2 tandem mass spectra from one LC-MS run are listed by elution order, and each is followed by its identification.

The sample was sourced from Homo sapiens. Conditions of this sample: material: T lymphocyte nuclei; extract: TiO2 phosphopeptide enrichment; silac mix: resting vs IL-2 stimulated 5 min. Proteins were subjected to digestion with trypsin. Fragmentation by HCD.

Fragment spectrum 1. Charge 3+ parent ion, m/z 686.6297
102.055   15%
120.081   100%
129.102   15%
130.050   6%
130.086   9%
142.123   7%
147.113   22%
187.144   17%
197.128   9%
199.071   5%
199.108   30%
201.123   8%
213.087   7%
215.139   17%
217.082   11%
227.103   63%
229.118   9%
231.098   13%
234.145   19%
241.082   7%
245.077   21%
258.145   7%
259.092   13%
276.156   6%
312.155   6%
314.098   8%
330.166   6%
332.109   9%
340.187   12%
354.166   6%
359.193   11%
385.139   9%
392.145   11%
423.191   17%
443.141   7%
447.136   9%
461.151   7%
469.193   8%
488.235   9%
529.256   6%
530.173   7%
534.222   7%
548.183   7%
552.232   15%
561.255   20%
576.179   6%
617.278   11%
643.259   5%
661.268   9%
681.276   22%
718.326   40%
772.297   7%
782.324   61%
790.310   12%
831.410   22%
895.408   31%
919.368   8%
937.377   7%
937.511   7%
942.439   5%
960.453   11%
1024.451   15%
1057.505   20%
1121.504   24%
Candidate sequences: {"LTDSEDEFPEITEEM[+15.9949]EK": "99%"}
Peak annotations:
102.055   15% = Imm-E
120.081   100% = Imm-F
129.102   15% = y1-18
130.050   6% = ?
130.086   9% = y1-17
142.123   7% = ?
147.113   22% = y1
187.144   17% = a2
197.128   9% = b2-18
199.071   5% = internal TD-18
199.108   30% = internal PE-28
201.123   8% = ?
213.087   7% = internal TE-18
215.139   17% = b2
217.082   11% = internal TD
227.103   63% = internal PE
229.118   9% = ?
231.098   13% = internal TE
234.145   19% = ?
241.082   7% = internal EE-18
245.077   21% = internal ED
258.145   7% = y2-18
259.092   13% = internal EE
276.156   6% = y2
312.155   6% = b3-18
314.098   8% = internal DSE-18
330.166   6% = b3
332.109   9% = internal DSE
340.187   12% = internal PEI
354.166   6% = ?
359.193   11% = y3-64
385.139   9% = ?
392.145   11% = internal DEF
423.191   17% = y3
443.141   7% = ?
447.136   9% = internal DSED
461.151   7% = internal SEDE
469.193   8% = ?
488.235   9% = y4-64
529.256   6% = y9-64^2+
530.173   7% = ?
534.222   7% = y4-18
548.183   7% = ?
552.232   15% = y4
561.255   20% = y9^2+
576.179   6% = ?
617.278   11% = y5-64
643.259   5% = b6-18
661.268   9% = b6
681.276   22% = y5
718.326   40% = y6-64
772.297   7% = b7-18
782.324   61% = y6
790.310   12% = b7
831.410   22% = y7-64
895.408   31% = y7
919.368   8% = b8-18
937.377   7% = b8
937.511   7% = ?
942.439   5% = ?
960.453   11% = y8-64
1024.451   15% = y8
1057.505   20% = y9-64
1121.504   24% = y9

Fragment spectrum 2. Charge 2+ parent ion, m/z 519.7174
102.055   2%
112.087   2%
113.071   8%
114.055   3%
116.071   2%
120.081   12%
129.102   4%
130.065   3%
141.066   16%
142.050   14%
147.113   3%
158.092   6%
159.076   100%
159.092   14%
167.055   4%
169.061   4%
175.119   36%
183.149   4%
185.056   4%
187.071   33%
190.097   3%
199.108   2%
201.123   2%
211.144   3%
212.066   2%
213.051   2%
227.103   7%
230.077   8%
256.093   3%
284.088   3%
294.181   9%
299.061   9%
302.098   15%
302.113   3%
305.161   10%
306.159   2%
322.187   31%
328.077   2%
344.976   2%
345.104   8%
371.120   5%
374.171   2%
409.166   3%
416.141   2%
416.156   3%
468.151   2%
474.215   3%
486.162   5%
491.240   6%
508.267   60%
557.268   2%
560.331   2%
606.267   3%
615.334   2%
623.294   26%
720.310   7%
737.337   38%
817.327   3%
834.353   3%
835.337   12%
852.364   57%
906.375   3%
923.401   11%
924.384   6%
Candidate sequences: {"N[+0.9840]ADNDWFR": "99%"}
Peak annotations:
102.055   2% = ?
112.087   2% = Imm-R-17
113.071   8% = ?
114.055   3% = ?
116.071   2% = ?
120.081   12% = Imm-F
129.102   4% = ?
130.065   3% = ?
141.066   16% = ?
142.050   14% = ?
147.113   3% = ?
158.092   6% = y1-17
159.076   100% = a2
159.092   14% = Imm-W
167.055   4% = ?
169.061   4% = b2-18
175.119   36% = y1
183.149   4% = ?
185.056   4% = ?
187.071   33% = b2
190.097   3% = ?
199.108   2% = ?
201.123   2% = ?
211.144   3% = ?
212.066   2% = ?
213.051   2% = ?
227.103   7% = ?
230.077   8% = internal DN
256.093   3% = ?
284.088   3% = b3-18
294.181   9% = ?
299.061   9% = ?
302.098   15% = b3
302.113   3% = internal DW
305.161   10% = y2-17
306.159   2% = ?
322.187   31% = y2
328.077   2% = ?
344.976   2% = ?
345.104   8% = internal DND
371.120   5% = ?
374.171   2% = ?
409.166   3% = ?
416.141   2% = b4
416.156   3% = internal NDW
468.151   2% = ?
474.215   3% = ?
486.162   5% = ?
491.240   6% = y3-17
508.267   60% = y3
557.268   2% = ?
560.331   2% = ?
606.267   3% = y4-17
615.334   2% = ?
623.294   26% = y4
720.310   7% = y5-17
737.337   38% = y5
817.327   3% = ?
834.353   3% = y6-18
835.337   12% = y6-17
852.364   57% = y6
906.375   3% = y7-17
923.401   11% = y7
924.384   6% = ?